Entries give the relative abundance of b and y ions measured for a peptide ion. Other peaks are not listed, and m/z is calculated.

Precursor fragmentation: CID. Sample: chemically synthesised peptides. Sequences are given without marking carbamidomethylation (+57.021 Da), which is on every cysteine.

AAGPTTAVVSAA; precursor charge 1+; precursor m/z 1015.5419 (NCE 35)
398.203 20 b5+
499.251 30 b6+
570.288 70 b7+
618.346 10 y7+
669.357 300 b8+
768.425 719 b9+
816.446 50 y9+
855.457 290 b10+
873.468 130 y10+
926.494 999 b11+

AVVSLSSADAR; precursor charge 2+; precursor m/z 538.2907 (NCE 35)
171.113 70 b2+
175.119 20 y1+
246.156 40 y2+
270.181 120 b3+
357.213 80 b4+
361.183 190 y3+
403.704 10 y8++
432.220 240 y4+
453.238 490 y9++
470.297 360 b5+
502.772 20 y10++
519.252 370 y5+
557.329 170 b6+
606.284 999 y6+
644.361 90 b7+
715.398 90 b8+
719.368 180 y7+
806.400 460 y8+
830.425 40 b9+
901.463 30 b10+
905.469 260 y9+

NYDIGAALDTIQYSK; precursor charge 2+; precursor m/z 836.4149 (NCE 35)
278.114 100 b2+
393.140 200 b3+
397.208 110 y3+
506.225 120 b4+
525.267 180 y4+
563.246 60 b5+
634.283 180 b6+
638.351 80 y5+
640.348 10 y12++
697.862 30 y13++
705.320 230 b7+
739.398 140 y6+
779.393 30 y14++
818.404 280 b8+
854.425 529 y7+
933.431 90 b9+
967.509 579 y8+
1034.479 60 b10+
1038.547 569 y9+
1109.584 200 y10+
1147.563 120 b11+
1166.605 999 y11+
1275.622 130 b12+
1279.689 190 y12+
1394.716 200 y13+
1438.685 80 b13+
1525.717 50 b14+

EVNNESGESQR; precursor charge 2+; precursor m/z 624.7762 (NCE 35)
229.118 70 b2+
303.178 150 y2+
343.161 40 b3+
390.210 519 y3+
396.678 20 y7++
453.699 60 y8++
457.204 50 b4+
510.721 410 y9++
519.252 150 y4+
560.255 100 y10++
576.274 619 y5+
586.247 250 b5+
663.306 999 y6+
673.279 70 b6+
730.300 50 b7+
792.348 220 y7+
859.343 80 b8+
906.391 140 y8+
1020.434 180 y9+
1074.433 50 b10+
1119.503 30 y10+

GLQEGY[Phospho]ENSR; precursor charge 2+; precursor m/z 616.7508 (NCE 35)
262.151 50 y2+
299.171 150 b3+
376.194 80 y3+
403.147 50 y6++
428.214 260 b4+
467.669 20 y7++
485.235 70 b5+
505.237 220 y4+
531.698 999 y8++
588.240 20 y9++
728.265 80 b6+
748.266 210 y5+
805.288 869 y6+
857.308 30 b7+
934.330 250 y7+
971.351 60 b8+
1058.383 40 b9+
1062.389 20 y8+

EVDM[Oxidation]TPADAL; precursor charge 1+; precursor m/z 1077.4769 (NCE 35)
486.256 999 y5+
491.181 20 b4+
587.304 160 y6+
592.228 160 b5+
689.281 10 b6+
734.339 60 y7+
760.318 70 b7+
849.366 180 y8+
875.345 360 b8+
946.382 679 b9+
948.434 10 y9+

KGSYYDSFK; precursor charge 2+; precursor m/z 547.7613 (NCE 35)
186.124 20 b2+
294.181 40 y2+
381.213 599 y3+
436.219 20 b4+
496.240 50 y4+
599.282 20 b5+
659.304 90 y5+
714.309 579 b6+
801.341 60 b7+
822.367 70 y6+
909.399 160 y7+
948.410 260 b8+
966.420 999 y8+

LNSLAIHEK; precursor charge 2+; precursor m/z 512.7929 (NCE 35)
228.134 310 b2+
276.155 110 y2+
299.171 10 y5++
315.166 180 b3+
355.713 30 y6++
399.229 140 y7++
413.214 310 y3+
428.250 30 b4+
439.740 30 b8++
456.251 420 y8++
499.287 70 b5+
526.298 290 y4+
597.336 659 y5+
612.372 40 b6+
710.420 310 y6+
749.430 150 b7+
797.452 999 y7+
878.473 90 b8+
911.495 100 y8+

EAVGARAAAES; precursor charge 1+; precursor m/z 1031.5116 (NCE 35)
584.315 130 b6+
604.305 20 y6+
655.352 40 b7+
675.342 20 y7+
726.389 40 b8+
732.363 40 y8+
797.426 180 b9+
831.432 50 y9+
902.469 659 y10+
926.469 999 b10+

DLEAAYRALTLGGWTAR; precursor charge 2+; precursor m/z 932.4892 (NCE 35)
358.161 10 b3+
429.198 10 b4+
500.235 20 b5+
590.305 10 y5+
601.344 10 y11++
647.326 60 y6+
663.298 10 b6+
682.875 20 y12++
718.394 20 y13++
753.912 400 y14++
760.410 50 y7+
809.915 10 b15++
818.434 30 y15++
819.400 60 b7+
845.433 20 b16++
861.458 90 y8+
874.976 999 y16++
890.437 20 b8+
974.542 60 y9+
1003.521 40 b9+
1045.579 130 y10+
1104.568 30 b10+
1217.652 50 b11+
1274.674 20 b12+
1331.695 30 b13+
1517.775 20 b14+
1618.822 10 b15+
1689.859 40 b16+

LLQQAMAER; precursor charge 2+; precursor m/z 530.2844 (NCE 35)
175.119 50 y1+
227.175 170 b2+
304.162 140 y2+
355.234 170 b3+
375.199 390 y3+
417.200 999 y7++
473.742 140 y8++
483.293 130 b4+
506.239 390 y4+
554.330 220 b5+
577.276 360 y5+
685.370 160 b6+
705.335 569 y6+
756.407 80 b7+
833.393 629 y7+
885.450 70 b8+
946.477 20 y8+

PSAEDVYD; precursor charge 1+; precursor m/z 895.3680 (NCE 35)
297.108 20 y2+
385.172 290 b4+
500.199 539 b5+
599.267 649 b6+
711.283 50 y6+
762.330 999 b7+

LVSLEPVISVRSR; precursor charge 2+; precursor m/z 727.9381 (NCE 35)
213.160 20 b2+
262.151 40 y2+
300.192 60 b3+
359.222 20 y6++
408.756 10 y7++
413.276 10 b4+
418.252 30 y3+
457.283 999 y8++
517.320 50 y4+
521.804 100 y9++
542.318 40 b5+
578.346 70 y10++
597.366 10 b11++
604.353 140 y5+
621.862 410 y11++
639.371 20 b6+
671.396 70 y12++
717.437 100 y6+
738.440 10 b7+
816.505 40 y7+
851.524 30 b8+
913.558 629 y8+
1042.600 90 y9+
1155.684 20 y10+
1193.725 40 b11+
1242.716 60 y11+
1280.757 50 b12+

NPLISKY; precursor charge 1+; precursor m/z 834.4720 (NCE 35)
310.176 20 y2+
325.187 609 b3+
397.208 120 y3+
438.271 779 b4+
510.292 240 y4+
525.303 460 b5+
623.376 150 y5+
653.398 999 b6+
720.429 180 y6+